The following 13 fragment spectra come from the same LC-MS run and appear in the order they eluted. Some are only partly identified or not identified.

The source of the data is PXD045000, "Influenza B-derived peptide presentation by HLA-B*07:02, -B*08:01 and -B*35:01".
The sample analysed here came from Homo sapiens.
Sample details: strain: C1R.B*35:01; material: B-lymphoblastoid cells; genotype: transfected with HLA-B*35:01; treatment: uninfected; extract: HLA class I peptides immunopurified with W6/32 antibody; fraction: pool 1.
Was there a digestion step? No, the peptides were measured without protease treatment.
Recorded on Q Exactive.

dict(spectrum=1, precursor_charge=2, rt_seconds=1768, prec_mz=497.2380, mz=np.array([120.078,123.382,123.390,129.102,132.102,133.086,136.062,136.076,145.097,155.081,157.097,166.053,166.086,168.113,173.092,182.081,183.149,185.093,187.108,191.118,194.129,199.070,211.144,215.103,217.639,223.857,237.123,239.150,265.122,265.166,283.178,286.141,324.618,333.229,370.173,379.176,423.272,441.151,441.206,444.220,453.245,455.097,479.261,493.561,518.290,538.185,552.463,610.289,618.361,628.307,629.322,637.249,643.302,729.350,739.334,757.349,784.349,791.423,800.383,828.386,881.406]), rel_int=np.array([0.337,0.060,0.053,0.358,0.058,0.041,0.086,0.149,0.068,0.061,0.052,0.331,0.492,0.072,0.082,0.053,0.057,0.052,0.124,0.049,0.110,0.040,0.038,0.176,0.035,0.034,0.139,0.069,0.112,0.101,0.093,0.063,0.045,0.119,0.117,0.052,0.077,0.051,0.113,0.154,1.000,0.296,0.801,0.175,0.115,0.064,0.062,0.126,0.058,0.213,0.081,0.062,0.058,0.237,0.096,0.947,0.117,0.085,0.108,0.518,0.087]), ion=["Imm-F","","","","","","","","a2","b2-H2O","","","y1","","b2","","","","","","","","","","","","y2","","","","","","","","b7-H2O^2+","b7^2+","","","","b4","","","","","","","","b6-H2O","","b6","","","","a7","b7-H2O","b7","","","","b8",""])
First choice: TARDPSEAF, 0.90
Neutral mass: 992.461 Da

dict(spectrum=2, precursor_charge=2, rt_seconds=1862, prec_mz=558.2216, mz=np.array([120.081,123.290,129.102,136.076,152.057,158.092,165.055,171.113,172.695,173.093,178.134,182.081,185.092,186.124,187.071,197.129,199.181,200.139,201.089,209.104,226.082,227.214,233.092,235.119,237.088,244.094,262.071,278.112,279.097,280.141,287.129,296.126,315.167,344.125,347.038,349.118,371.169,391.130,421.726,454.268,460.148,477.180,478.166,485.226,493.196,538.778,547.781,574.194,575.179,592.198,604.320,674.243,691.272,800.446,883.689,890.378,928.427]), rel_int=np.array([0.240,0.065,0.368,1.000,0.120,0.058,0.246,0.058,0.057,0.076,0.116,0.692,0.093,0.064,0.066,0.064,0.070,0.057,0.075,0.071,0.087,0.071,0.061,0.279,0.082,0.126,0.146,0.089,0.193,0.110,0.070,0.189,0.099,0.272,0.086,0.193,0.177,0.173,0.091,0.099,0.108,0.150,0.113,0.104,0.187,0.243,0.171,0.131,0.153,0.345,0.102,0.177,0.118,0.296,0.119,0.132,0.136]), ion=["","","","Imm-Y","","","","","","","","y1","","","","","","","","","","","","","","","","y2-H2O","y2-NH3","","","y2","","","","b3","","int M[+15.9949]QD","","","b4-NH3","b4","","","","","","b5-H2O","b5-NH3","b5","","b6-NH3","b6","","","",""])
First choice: NSM[+15.9949]QDVENY, 0.98
Neutral mass: 1114.429 Da

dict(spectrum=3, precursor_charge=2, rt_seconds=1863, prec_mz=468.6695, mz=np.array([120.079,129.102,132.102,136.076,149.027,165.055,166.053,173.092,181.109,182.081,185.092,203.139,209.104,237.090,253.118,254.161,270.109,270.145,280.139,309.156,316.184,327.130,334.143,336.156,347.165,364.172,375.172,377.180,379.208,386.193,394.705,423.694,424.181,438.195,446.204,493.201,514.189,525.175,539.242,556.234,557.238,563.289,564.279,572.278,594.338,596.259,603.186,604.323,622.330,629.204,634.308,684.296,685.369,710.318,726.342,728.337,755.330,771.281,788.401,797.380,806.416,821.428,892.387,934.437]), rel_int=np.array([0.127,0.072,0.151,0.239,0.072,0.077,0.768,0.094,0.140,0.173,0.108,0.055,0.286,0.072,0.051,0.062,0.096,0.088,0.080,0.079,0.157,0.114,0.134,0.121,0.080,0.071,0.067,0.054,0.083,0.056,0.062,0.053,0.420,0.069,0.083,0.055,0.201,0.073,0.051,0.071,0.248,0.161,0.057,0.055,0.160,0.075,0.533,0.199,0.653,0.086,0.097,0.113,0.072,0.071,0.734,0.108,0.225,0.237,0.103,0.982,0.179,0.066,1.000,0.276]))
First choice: not identified
Neutral mass: 935.324 Da

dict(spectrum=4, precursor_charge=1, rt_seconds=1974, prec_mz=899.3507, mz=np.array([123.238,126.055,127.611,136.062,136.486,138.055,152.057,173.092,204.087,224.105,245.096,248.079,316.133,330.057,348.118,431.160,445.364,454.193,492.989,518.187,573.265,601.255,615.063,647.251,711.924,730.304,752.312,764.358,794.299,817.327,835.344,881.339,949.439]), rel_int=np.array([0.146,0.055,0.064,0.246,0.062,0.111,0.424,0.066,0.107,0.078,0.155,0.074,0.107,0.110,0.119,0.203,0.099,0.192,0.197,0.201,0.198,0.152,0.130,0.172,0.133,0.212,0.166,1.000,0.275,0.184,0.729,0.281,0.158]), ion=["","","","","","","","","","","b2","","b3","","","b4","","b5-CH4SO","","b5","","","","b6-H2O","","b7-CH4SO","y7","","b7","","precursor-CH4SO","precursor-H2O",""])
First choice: M[+15.9949]PADSFES, 0.98
Neutral mass: 898.343 Da

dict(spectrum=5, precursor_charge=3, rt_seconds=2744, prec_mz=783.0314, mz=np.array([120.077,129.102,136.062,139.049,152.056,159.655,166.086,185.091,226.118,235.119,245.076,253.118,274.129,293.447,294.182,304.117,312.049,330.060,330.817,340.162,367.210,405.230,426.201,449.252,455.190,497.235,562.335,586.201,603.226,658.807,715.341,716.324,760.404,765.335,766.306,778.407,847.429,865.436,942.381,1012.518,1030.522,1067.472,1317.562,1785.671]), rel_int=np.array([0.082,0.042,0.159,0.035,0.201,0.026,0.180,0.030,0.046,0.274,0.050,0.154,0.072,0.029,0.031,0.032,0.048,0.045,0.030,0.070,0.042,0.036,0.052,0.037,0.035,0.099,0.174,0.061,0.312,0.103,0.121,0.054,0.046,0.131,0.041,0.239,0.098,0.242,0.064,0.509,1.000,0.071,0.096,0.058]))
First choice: no confident match
Neutral mass: 2346.072 Da

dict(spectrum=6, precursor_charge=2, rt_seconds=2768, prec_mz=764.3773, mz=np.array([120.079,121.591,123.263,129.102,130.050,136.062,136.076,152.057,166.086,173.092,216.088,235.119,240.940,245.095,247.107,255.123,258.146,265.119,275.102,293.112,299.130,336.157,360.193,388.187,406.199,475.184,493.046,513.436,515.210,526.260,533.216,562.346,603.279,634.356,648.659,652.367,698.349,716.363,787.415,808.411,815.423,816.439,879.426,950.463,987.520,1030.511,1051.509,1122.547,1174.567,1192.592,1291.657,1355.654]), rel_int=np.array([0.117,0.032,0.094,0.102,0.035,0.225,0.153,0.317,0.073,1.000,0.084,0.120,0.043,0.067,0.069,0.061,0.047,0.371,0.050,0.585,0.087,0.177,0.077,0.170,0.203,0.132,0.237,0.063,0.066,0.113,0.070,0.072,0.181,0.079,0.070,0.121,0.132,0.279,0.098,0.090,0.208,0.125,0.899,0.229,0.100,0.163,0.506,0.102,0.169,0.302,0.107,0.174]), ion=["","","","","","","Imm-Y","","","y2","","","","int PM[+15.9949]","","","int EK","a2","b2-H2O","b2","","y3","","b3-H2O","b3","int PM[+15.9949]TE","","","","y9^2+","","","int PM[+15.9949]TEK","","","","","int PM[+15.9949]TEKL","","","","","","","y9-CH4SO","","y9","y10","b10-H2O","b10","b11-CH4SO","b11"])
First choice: EYIAPM[+15.9949]TEKLYPG, 0.90
Neutral mass: 1526.740 Da

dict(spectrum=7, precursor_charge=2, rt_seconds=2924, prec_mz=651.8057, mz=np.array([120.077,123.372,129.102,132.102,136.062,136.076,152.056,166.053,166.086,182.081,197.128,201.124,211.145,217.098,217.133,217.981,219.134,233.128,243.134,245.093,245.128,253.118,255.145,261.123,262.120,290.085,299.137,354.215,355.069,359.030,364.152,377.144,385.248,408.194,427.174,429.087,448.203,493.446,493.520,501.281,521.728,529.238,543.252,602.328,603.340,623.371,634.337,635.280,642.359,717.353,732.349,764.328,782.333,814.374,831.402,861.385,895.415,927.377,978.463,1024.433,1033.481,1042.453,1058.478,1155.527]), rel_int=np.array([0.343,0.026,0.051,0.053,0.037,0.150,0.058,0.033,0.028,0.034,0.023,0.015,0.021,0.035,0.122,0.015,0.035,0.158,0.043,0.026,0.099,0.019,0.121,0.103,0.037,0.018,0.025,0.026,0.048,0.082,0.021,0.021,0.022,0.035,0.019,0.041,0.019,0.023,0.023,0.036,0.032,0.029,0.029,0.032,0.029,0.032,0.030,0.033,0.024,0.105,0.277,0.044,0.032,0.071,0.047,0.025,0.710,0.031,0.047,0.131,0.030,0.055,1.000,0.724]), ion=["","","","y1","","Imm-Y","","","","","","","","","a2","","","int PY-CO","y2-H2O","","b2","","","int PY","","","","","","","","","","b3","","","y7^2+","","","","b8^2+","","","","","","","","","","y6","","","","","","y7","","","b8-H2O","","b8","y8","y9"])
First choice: FPYYGREEEL, 0.95
Neutral mass: 1301.597 Da

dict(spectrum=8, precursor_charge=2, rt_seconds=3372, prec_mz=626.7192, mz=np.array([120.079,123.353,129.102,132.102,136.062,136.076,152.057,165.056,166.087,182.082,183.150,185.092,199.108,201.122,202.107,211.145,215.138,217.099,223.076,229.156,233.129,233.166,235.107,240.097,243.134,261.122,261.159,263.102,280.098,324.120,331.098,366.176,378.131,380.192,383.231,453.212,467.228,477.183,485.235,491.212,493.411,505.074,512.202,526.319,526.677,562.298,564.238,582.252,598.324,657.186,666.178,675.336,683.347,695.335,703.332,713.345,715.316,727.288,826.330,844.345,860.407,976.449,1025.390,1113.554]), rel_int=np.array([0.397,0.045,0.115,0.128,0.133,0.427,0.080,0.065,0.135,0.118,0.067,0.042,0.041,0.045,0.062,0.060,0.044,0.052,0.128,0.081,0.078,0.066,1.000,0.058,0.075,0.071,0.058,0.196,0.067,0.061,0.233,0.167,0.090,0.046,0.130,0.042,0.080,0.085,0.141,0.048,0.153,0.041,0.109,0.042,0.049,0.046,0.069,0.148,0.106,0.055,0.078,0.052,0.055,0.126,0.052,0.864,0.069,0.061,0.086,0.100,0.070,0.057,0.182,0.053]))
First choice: no peptide assigned
Neutral mass: 1251.424 Da

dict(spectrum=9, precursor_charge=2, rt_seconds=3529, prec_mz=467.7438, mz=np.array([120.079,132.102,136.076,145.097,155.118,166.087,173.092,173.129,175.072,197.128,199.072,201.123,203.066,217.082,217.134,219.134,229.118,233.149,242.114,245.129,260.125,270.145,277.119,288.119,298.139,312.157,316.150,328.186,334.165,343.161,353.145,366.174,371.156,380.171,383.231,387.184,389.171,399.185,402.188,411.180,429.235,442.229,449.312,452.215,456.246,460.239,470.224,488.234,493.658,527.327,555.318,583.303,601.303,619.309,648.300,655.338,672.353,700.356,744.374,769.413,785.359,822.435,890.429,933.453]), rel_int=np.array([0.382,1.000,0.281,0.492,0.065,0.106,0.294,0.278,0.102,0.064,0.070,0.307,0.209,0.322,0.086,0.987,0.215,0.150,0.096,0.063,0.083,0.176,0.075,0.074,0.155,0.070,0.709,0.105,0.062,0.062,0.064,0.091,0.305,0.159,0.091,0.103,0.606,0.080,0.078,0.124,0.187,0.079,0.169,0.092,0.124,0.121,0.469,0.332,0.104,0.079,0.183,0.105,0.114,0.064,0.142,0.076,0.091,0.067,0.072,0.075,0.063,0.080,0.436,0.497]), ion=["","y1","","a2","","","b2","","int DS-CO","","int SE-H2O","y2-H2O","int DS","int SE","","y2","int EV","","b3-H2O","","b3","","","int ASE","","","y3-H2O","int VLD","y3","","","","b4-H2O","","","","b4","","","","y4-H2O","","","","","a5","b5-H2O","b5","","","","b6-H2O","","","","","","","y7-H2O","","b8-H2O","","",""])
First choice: TASEVLDSL, 0.99
Neutral mass: 933.473 Da

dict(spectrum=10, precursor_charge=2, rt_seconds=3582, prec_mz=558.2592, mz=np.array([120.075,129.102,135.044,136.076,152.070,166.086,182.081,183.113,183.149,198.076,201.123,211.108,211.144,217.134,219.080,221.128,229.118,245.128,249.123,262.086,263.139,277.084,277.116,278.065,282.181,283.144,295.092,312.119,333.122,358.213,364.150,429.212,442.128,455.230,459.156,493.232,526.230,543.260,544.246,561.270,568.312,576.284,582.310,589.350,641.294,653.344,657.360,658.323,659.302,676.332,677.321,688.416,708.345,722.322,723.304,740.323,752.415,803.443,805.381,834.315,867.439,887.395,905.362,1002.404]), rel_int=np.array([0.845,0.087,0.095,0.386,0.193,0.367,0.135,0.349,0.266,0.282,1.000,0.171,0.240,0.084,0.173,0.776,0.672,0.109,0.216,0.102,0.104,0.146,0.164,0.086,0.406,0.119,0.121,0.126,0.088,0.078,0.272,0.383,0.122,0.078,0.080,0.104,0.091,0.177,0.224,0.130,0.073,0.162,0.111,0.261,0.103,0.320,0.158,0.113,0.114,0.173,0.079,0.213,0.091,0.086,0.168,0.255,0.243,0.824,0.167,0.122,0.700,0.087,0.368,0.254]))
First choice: unassigned
Neutral mass: 1114.504 Da

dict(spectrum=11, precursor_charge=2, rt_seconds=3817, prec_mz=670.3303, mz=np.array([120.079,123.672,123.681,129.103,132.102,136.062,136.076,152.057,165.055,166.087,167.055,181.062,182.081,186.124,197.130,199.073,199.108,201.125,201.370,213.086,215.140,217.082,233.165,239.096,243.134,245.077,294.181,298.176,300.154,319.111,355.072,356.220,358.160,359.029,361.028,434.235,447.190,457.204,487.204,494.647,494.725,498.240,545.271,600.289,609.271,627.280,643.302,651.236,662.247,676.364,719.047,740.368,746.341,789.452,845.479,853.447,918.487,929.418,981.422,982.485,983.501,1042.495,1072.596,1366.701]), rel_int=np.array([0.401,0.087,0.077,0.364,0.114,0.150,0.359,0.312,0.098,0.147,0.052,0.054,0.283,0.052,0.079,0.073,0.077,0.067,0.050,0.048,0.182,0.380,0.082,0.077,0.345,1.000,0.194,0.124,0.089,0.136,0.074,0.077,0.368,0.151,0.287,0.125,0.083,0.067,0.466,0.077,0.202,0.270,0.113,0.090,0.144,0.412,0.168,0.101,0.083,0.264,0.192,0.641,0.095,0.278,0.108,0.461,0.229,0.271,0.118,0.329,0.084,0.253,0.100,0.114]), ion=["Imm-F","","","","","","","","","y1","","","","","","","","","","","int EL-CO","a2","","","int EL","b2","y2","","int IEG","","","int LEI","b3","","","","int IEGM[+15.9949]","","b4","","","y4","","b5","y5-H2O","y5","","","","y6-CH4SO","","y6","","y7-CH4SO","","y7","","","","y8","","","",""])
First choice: DELEIIEGM[+15.9949]KF, 0.99
Neutral mass: 1338.646 Da

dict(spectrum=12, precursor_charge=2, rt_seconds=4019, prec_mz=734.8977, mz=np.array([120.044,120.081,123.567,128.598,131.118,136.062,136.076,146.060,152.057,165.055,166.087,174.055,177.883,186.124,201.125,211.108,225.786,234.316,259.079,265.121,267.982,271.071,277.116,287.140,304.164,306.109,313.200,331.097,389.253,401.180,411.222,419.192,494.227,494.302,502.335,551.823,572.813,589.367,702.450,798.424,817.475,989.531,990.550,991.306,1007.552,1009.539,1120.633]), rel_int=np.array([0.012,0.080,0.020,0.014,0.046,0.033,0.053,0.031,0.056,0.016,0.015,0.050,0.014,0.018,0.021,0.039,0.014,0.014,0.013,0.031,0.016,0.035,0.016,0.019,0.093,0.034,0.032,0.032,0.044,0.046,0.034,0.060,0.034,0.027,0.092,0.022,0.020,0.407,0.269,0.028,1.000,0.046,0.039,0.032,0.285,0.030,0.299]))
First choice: unidentified
Neutral mass: 1467.781 Da

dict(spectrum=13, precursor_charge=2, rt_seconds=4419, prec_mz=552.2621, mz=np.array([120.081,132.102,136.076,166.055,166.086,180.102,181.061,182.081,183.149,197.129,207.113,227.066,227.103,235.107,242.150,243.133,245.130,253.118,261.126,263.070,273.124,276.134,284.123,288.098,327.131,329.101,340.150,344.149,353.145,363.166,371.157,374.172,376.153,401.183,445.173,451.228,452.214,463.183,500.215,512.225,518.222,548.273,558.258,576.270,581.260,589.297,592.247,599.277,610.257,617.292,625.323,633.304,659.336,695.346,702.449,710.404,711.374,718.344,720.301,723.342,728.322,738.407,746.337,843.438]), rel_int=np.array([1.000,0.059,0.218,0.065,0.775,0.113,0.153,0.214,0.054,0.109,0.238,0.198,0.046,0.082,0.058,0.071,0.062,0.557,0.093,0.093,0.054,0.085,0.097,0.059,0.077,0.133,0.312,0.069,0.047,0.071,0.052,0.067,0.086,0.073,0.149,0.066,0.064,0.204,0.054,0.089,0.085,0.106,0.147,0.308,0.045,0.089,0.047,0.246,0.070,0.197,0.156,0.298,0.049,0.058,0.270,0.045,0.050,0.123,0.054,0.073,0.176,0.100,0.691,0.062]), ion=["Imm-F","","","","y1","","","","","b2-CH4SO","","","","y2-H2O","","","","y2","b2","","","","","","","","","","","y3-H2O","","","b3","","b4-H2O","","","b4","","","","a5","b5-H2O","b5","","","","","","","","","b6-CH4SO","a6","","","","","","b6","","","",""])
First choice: IM[+15.9949]DSLFQSF, 0.99
Neutral mass: 1102.510 Da